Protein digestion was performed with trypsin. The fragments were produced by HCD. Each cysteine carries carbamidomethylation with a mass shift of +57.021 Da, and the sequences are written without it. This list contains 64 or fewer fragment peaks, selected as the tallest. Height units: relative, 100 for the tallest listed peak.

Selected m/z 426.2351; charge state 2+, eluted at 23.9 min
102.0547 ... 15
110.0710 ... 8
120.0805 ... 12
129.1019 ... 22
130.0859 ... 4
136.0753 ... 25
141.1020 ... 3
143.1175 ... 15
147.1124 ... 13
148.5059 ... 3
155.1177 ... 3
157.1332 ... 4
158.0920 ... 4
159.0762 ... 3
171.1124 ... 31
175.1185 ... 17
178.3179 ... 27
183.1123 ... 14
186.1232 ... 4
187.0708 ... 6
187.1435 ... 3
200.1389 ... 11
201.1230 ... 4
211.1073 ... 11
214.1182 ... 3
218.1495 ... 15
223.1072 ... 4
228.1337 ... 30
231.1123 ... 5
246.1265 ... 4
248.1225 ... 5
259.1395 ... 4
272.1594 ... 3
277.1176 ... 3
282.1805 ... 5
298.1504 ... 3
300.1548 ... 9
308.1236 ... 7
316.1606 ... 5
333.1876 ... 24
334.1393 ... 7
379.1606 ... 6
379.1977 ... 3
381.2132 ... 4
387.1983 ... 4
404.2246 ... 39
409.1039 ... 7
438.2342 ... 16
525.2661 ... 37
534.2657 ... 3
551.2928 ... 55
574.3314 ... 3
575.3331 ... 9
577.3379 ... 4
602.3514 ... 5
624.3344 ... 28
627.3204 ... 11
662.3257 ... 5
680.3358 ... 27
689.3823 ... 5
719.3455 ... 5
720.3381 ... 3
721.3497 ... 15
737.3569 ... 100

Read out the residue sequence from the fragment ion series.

In neutral form, the 2+ precursor at m/z 426.2351 has a mass of 850.456 Da.

Reading the y ions from the C-terminus, with water plus a proton (19.018) as the start:
y1 147.1124: +128.0946 = K
y2 218.1495: +71.0371 = A
y3 381.2132: +163.0637 = Y
y4 438.2342: +57.0210 = G
y5 525.2661: +87.0319 = S
y6 624.3344: +99.0683 = V
Subtracting the last y ion from MH+: 227.13 = perhaps A + R, or L/I + N, or Q + V (order unknown)

Reading, N- to C-terminus: (227.13 Da)VSGYAK (unresolved stretches are given as masses).

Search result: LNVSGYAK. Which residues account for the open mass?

227.13 Da is LN, whose residues add up to 227.127.
The peptide's calculated mass is 850.455 Da.

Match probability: 99%
Explained peaks: 525.27 = y5 | 228.13 = b2 | 624.33 = y6 | 136.08 = imm(Y) | 129.10 = y1-18 | 438.23 = y4 | 218.15 = y2 | 721.35 = y7-17 | 147.11 = y1 | 211.11 = b2-17 | 200.14 = a2 | 308.12 = SGY internal | 379.16 = SGYA internal | 381.21 = y3 | 130.09 = y1-17 | 201.12 = y2-17